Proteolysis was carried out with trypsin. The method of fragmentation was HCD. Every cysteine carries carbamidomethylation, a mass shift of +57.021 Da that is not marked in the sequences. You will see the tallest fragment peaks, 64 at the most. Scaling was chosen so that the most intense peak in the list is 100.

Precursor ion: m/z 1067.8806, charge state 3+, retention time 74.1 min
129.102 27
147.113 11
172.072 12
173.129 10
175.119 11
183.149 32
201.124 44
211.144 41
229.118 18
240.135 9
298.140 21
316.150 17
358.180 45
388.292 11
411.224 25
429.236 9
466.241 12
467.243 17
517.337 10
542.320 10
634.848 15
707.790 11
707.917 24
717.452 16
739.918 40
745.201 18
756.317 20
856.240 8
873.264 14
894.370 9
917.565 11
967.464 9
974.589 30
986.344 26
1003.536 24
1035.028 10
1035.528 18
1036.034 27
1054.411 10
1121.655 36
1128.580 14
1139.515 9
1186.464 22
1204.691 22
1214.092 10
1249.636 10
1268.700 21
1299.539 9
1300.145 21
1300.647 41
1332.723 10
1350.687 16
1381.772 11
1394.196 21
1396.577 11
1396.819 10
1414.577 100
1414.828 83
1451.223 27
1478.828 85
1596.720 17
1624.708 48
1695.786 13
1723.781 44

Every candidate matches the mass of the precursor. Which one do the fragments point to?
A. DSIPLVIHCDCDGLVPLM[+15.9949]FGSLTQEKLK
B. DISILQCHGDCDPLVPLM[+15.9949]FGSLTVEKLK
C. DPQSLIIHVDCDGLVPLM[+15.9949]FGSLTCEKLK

It is B, DISILQCHGDCDPLVPLM[+15.9949]FGSLTVEKLK.

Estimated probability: 0.99
Assigned peaks: 129.102 -> y1-H2O, 147.113 -> y1, 183.149 -> internal PL-CO, 201.124 -> a2, 211.144 -> internal PL, 229.118 -> b2, 298.140 -> b3-H2O, 316.150 -> b3, 358.180 -> internal PLM[+15.9949], 388.292 -> y3, 411.224 -> b4-H2O, 429.236 -> b4, 517.337 -> y4, 542.320 -> b5, 634.848 -> y11 2+, 707.790 -> b12 2+, 707.917 -> y13-CH4SO 2+, 717.452 -> y6, 739.918 -> y13 2+, 756.317 -> b13 2+, 917.565 -> y8, 967.464 -> b8, 974.589 -> y9, 1121.655 -> y10, 1139.515 -> b10, 1204.691 -> y11-CH4SO, 1268.700 -> y11, 1299.539 -> b11, 1381.772 -> y12, 1396.577 -> b12-H2O, 1414.577 -> b12, 1414.828 -> y13-CH4SO, 1478.828 -> y13, 1596.720 -> a14, 1624.708 -> b14, 1695.786 -> a15, 1723.781 -> b15